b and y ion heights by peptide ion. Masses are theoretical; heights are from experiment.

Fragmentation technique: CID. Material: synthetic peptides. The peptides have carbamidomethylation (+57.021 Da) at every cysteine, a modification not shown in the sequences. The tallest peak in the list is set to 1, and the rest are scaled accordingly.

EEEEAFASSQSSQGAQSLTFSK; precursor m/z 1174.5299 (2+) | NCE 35
1967.846=0.127 = b19
1960.925=0.005 = y19
1866.799=0.153 = b18
1831.882=0.108 = y18
1760.845=0.282 = y17
1753.715=0.056 = b17
1666.683=0.175 = b16
1613.777=0.707 = y16
1542.740=1.000 = y15
1538.624=0.151 = b15
1467.587=0.051 = b14
1455.707=0.576 = y14
1410.566=0.195 = b13
1368.675=0.328 = y13
1282.507=0.046 = b12
1240.617=0.810 = y12
1195.475=0.073 = b11
1153.585=0.452 = y11
1110.009=0.036 = y21 2+
1108.443=0.196 = b10
1066.553=0.241 = y10
1045.487=0.107 = y20 2+
980.966=0.143 = y19 2+
980.384=0.143 = b9
938.494=0.715 = y9
916.445=0.081 = y18 2+
893.352=0.144 = b8
881.473=0.151 = y8
880.926=0.051 = y17 2+
810.436=0.229 = y7
807.392=0.033 = y16 2+
806.320=0.207 = b7
771.873=0.010 = y15 2+
735.283=0.098 = b6
728.357=0.019 = y14 2+
684.841=0.010 = y13 2+
682.377=0.335 = y6
620.812=0.008 = y12 2+
595.345=0.113 = y5
588.215=0.080 = b5
577.296=0.016 = y11 2+
517.178=0.029 = b4
482.261=0.256 = y4
388.135=0.026 = b3
381.213=0.106 = y3

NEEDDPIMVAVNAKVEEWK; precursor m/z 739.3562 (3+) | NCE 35
1526.716=0.003 = b14
1272.695=0.001 = y11
1213.541=0.001 = b11
1173.626=0.004 = y10
1114.472=0.001 = b10
1102.589=0.003 = y9
1051.509=0.014 = y18 2+
1043.435=0.014 = b9
1035.478=0.012 = b18 2+
1003.521=0.008 = y8
986.988=1.000 = y17 2+
944.367=0.015 = b8
942.438=0.021 = b17 2+
922.467=0.502 = y16 2+
889.478=0.016 = y7
877.917=0.004 = b16 2+
864.953=0.180 = y15 2+
818.441=0.008 = y6
813.396=0.010 = b15 2+
813.326=0.010 = b7
807.440=0.311 = y14 2+
758.913=0.006 = y13 2+
702.371=0.087 = y12 2+
700.242=0.011 = b6
690.346=0.009 = y5
636.851=0.048 = y11 2+
603.189=0.028 = b5
591.277=0.012 = y4
587.317=0.103 = y10 2+
551.798=0.009 = y9 2+
502.264=0.012 = y8 2+
488.162=0.022 = b4
462.235=0.014 = y3
445.243=0.009 = y7 2+
373.135=0.048 = b3
333.192=0.029 = y2
296.142=0.009 = y4 2+
244.093=0.069 = b2

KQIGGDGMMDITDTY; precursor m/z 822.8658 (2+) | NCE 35
1516.629=0.006 = y14
1463.651=0.007 = b14
1388.571=0.026 = y13
1362.603=0.153 = b13
1275.487=0.081 = y12
1247.576=0.195 = b12
1218.465=0.029 = y11
1161.444=0.011 = y10
1146.528=0.447 = b11
1046.417=0.046 = y9
1033.444=0.128 = b10
989.395=0.010 = y8
918.417=0.165 = b9
858.355=0.041 = y7
787.377=0.148 = b8
732.329=1.000 = b14 2+
727.314=0.063 = y6
681.805=0.079 = b13 2+
656.336=0.026 = b7
624.292=0.064 = b12 2+
612.288=0.050 = y5
599.315=0.081 = b6
573.768=0.029 = b11 2+
517.226=0.008 = b10 2+
499.203=0.080 = y4
484.288=0.021 = b5
427.266=0.019 = b4
398.156=0.030 = y3
394.192=0.003 = b8 2+
370.245=0.053 = b3
283.129=0.059 = y2
257.161=0.006 = b2

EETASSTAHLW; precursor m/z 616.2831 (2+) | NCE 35
1102.516=0.014 = y10
1027.469=0.229 = b10
973.474=0.204 = y9
914.385=0.147 = b9
872.426=0.185 = y8
801.389=0.668 = y7
777.326=0.032 = b8
714.357=0.560 = y6
706.289=0.031 = b7
627.325=0.333 = y5
605.241=0.011 = b6
526.277=0.294 = y4
518.209=0.071 = b5
514.238=1.000 = b10 2+
487.241=0.219 = y9 2+
457.696=0.166 = b9 2+
455.240=0.327 = y3
431.177=0.070 = b4
401.198=0.022 = y7 2+
360.140=0.038 = b3
318.181=0.211 = y2
314.166=0.033 = y5 2+
259.092=0.091 = b2
205.097=0.235 = y1

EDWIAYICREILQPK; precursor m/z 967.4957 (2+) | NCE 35
1804.941=0.002 = y14
1690.826=0.602 = b13
1562.767=0.216 = b12
1503.835=0.010 = y12
1449.683=0.126 = b11
1390.751=0.083 = y11
1336.599=0.091 = b10
1319.714=0.125 = y10
1207.556=0.029 = b9
1156.651=0.091 = y9
1051.455=0.009 = b8
1043.567=0.102 = y8
902.974=0.139 = y14 2+
894.443=0.014 = b14 2+
891.425=0.028 = b7
883.536=0.045 = y7
845.917=1.000 = b13 2+
845.461=1.000 = y13 2+
781.887=0.017 = b12 2+
778.341=0.039 = b6
752.421=0.037 = y12 2+
727.435=0.013 = y6
725.345=0.024 = b11 2+
695.879=0.045 = y11 2+
668.803=0.043 = b10 2+
660.361=0.026 = y10 2+
615.277=0.030 = b5
604.282=0.013 = b9 2+
598.392=0.052 = y5
578.829=0.009 = y9 2+
544.240=0.020 = b4
522.287=0.001 = y8 2+
485.308=0.047 = y4
442.272=0.001 = y7 2+
431.156=0.036 = b3
372.224=0.027 = y3

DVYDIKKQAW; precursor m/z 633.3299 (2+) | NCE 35
1061.563=0.140 = b9
1051.557=0.176 = y8
990.525=0.086 = b8
888.494=0.244 = y7
862.467=0.084 = b7
773.467=0.244 = y6
734.372=0.008 = b6
660.383=0.271 = y5
606.277=0.152 = b5
575.816=0.510 = y9 2+
532.288=0.248 = y4
531.285=0.254 = b9 2+
526.282=1.000 = y8 2+
493.193=0.254 = b4
444.751=0.062 = y7 2+
404.193=0.028 = y3
387.237=0.107 = y6 2+
378.166=0.049 = b3
276.134=0.073 = y2
215.103=0.094 = b2
205.097=0.112 = y1

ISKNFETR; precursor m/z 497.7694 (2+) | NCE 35
881.448=0.086 = y7
820.420=0.024 = b7
794.416=0.168 = y6
719.372=0.085 = b6
666.321=0.672 = y5
590.330=0.024 = b5
552.278=0.214 = y4
443.261=0.102 = b4
441.227=1.000 = y7 2+
410.714=0.009 = b7 2+
405.209=0.084 = y3
397.711=0.686 = y6 2+
360.190=0.033 = b6 2+
329.218=0.041 = b3
295.668=0.009 = b5 2+
276.167=0.140 = y2
222.134=0.001 = b4 2+
201.123=0.033 = b2
175.119=0.041 = y1

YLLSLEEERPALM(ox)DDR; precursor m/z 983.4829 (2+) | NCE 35
1791.847=0.467 = b15
1676.820=1.000 = b14
1576.727=0.005 = y13
1561.793=0.038 = b13
1414.758=0.071 = b12
1376.611=0.004 = y11
1301.674=0.040 = b11
1247.568=0.034 = y10
1230.636=0.031 = b10
1133.584=0.473 = b9
1118.526=0.107 = y9
989.483=0.012 = y8
901.951=0.043 = y15 2+
896.427=0.032 = b15 2+
848.440=0.077 = b7
845.409=0.047 = y14 2+
833.382=0.256 = y7
788.867=0.025 = y13 2+
745.351=0.007 = y12 2+
736.329=0.036 = y6
719.397=0.039 = b6
707.882=0.032 = b12 2+
688.809=0.024 = y11 2+
665.292=0.032 = y5
651.340=0.017 = b11 2+
624.288=0.066 = y10 2+
615.822=0.021 = b10 2+
590.355=0.009 = b5
567.295=0.024 = b9 2+
559.767=0.012 = y9 2+
552.208=0.026 = y4
495.245=0.027 = y8 2+
477.271=0.017 = b4
405.173=0.033 = y3
390.239=0.004 = b3
290.146=0.403 = y2
277.155=0.019 = b2

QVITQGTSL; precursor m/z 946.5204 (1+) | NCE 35
818.462=0.013 = y8
815.426=0.535 = b8
728.394=0.425 = b7
719.393=0.438 = y7
627.346=0.110 = b6
606.309=1.000 = y6
570.325=0.373 = b5
505.262=0.365 = y5
442.266=0.046 = b4
377.203=0.024 = y4
341.218=0.060 = b3
320.182=0.002 = y3

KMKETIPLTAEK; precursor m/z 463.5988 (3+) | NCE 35
1129.646=0.001 = y10
1001.551=0.002 = y9
941.549=0.001 = b8
872.509=0.003 = y8
828.465=0.003 = b7
771.461=0.006 = y7
731.412=0.285 = b6
658.377=0.820 = y6
630.847=0.112 = y11 2+
621.842=0.041 = b11 2+
618.328=0.026 = b5
565.327=0.017 = y10 2+
561.324=0.070 = y5
557.320=0.015 = b10 2+
521.802=0.017 = b9 2+
517.280=0.045 = b4
501.279=0.017 = y9 2+
471.278=0.021 = b8 2+
448.240=0.157 = y4
414.736=0.050 = b7 2+
388.238=0.030 = b3
386.234=0.019 = y7 2+
366.210=0.418 = b6 2+
347.193=0.060 = y3
329.692=1.000 = y6 2+
309.668=0.006 = b5 2+
281.166=0.002 = y5 2+
276.155=0.018 = y2
260.143=0.048 = b2
259.144=0.010 = b4 2+
224.624=0.002 = y4 2+
194.622=0.001 = b3 2+
174.100=0.001 = y3 2+
147.113=0.027 = y1

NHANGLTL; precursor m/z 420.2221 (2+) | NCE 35
725.394=0.006 = y7
708.342=1.000 = b7
607.295=1.000 = b6
588.335=0.012 = y6
517.298=0.012 = y5
494.211=0.021 = b5
437.189=0.037 = b4
403.255=0.244 = y4
354.675=0.351 = b7 2+
346.234=0.174 = y3
323.146=0.018 = b3
304.151=0.009 = b6 2+
252.109=0.014 = b2
233.150=0.678 = y2
219.098=0.016 = b4 2+
132.102=0.206 = y1